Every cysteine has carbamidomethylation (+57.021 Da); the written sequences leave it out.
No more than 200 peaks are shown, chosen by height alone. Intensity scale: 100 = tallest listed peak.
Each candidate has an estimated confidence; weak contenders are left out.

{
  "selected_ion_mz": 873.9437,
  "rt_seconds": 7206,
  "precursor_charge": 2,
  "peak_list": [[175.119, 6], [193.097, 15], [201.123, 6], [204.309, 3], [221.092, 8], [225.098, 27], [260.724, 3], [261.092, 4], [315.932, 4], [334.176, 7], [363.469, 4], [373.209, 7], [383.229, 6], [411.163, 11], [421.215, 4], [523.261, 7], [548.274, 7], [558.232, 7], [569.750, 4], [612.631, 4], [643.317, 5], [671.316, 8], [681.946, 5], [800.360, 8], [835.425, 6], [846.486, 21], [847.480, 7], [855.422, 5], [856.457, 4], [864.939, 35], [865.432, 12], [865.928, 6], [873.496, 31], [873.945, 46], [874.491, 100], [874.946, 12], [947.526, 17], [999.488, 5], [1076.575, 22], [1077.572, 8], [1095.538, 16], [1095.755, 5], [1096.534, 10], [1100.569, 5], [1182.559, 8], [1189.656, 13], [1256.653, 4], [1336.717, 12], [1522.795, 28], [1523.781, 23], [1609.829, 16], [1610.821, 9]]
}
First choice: HSGEFIETPIISNFR
Match confidence: firm, 99%
PTMs: none; Precursor mass error: -0.5 ppm; Bonds covered: 9 of 14; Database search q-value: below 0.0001; Species: Aquifex aeolicus; Neutral mass: 1745.873 Da; Order not fixed by the main ion series: G3-E4, P9-I11, S12-F14
Marked peaks: y1 175.119 | int(IS) 201.123 | b2 225.098 | b4 411.163 | y4 523.261 | b5 558.232 | a6 643.317 | b6 671.316 | b7 800.360 | y7 846.486 | prec-H2O 2+ 864.939 | prec 2+ 873.945 | y8 947.526 | y9 1076.575 | y9 isotope 1077.572 | y10 1189.656 | y11 1336.717 | y13 1522.795 | y14 1609.829 | y14 isotope 1610.821

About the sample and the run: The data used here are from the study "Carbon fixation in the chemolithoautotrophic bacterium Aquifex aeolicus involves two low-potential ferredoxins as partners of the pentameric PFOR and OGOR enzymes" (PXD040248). The biological source of the sample is Aquifex aeolicus. Experimental condition: strain: VF5; material: cells; medium: SME mineral medium with thiosulfate under H2/CO2; time: late exponential phase; extract: total protein extract (5% SDS), S-Trap digestion. The digest was prepared with trypsin. Instrument = Q Exactive; fragmentation = HCD.